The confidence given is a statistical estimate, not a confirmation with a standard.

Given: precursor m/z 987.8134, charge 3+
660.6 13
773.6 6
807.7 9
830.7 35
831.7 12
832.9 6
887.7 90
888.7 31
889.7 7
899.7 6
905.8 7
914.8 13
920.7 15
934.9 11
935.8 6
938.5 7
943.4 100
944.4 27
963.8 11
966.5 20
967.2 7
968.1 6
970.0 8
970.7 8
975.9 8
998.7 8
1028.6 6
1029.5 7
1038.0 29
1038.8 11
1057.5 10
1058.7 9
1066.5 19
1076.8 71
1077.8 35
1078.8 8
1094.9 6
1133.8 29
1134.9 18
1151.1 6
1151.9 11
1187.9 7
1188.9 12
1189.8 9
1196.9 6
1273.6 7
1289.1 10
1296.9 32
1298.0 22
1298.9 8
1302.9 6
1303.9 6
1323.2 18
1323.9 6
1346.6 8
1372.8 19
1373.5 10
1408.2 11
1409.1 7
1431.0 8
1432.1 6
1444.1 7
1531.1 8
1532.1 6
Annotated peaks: 660.6 -> y(6)+; 773.6 -> y(7)+; 830.7 -> y(8)+; 887.7 -> y(9)+; 1133.8 -> y(11)+; 1296.9 -> y(12)+; 1531.1 -> y(14)+; 943.4 -> y(17)++; 1196.9 -> y(21)++; 1289.1 -> y(23)++; 963.8 -> b(9)+; 1076.8 -> b(10)+; 1302.9 -> b(12)+; 1038.0 -> b(18)++; 1066.5 -> b(19)++; 1151.9 -> b(21)++; 1323.2 -> b(24)++; 1372.8 -> b(25)++; 1408.2 -> b(26)++; 934.9 -> y(17)-H2O++; 1187.9 -> y(21)-H2O++; 831.7 -> y(8)+ iso1; 888.7 -> y(9)+ iso1; 1077.8 -> b(10)+ iso1; 1134.9 -> y(11)+ iso1; 1298.0 -> y(12)+ iso1; 1303.9 -> b(12)+ iso1; 1532.1 -> y(14)+ iso1
Shortlist:
  GVLDGKYDDLPEQ(deam)SFYM(ox)VGGIDEVVAK, 80%
Precursor neutral mass: 2960.418 Da

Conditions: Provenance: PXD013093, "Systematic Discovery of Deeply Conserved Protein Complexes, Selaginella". The sample under study is from Selaginella moellendorffii. Recorded for this sample: run type: fraction series; material: green tissue; extract: native protein extract, size exclusion chromatography; fraction: SEC fraction 20. Peptides were generated by digestion with trypsin. The data come from Orbitrap Fusion Lumos. Fragment m/z values are accurate only to about 0.5.